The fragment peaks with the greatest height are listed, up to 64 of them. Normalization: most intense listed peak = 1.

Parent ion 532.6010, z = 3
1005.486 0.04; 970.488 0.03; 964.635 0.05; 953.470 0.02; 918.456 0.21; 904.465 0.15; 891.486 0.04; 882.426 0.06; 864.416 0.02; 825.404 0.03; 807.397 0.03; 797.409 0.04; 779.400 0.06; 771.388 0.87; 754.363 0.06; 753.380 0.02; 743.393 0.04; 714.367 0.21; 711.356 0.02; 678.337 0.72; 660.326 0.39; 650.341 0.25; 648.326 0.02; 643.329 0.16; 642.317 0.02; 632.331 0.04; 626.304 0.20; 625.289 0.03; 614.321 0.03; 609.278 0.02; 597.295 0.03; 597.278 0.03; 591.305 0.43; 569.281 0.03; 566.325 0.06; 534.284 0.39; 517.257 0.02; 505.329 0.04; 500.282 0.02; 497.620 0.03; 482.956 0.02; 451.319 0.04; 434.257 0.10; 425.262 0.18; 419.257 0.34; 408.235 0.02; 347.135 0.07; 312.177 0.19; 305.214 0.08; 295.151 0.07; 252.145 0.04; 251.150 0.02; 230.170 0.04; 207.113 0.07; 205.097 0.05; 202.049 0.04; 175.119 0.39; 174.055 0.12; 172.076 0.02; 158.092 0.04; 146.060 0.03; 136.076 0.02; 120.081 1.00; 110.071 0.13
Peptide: [TMTpro]-NDGSFGAW[Dioxidation]LHR (90%)
Elemental formula: C64[13C]7H103N19[15N]2O21; Precursor error: -0.1 ppm; Share of listed intensity explained: 84%; Protein: Complement C4-B (C4b, P01029); Position in protein: 1058-1068; Taxon: Mus musculus; Residues the ladder does not order: none
Fragment matches: imm H 110.071 | imm F 120.081 | y1-NH3 158.092 | y1 175.119 | int. FG 205.097 | int. LH 251.150 | y2-NH3 295.151 | intact tag 305.214 | y2 312.177 | int. GAW[Dioxidation] 347.135 | y3-NH3 408.235 | b1 419.257 | y3 425.262 | b2-NH3 517.257 | b2 534.284 | b3 591.305 | y4-NH3 626.304 | y4 643.329 | a4 650.341 | b4-H2O 660.326 | b4 678.337 | y5 714.367 | y6-NH3 754.363 | y6 771.388 | a5 797.409 | b5-H2O 807.397 | b5 825.404 | b6-H2O 864.416 | b6 882.426 | y7 918.456 | b7 953.470 | y8 1005.486

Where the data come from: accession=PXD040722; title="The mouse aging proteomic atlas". Sample origin: Mus musculus. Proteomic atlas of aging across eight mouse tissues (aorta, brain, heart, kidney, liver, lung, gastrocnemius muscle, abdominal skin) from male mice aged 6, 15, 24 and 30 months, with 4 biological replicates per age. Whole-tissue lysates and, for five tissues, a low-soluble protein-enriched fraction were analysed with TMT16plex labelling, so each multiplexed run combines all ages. Experimental condition: strain: C57BL/6J; genotype: wild type; mixed in run: ages 6, 15, 24 and 30 months. Protein digestion was performed with trypsin. Spectra were acquired on Orbitrap Fusion Lumos.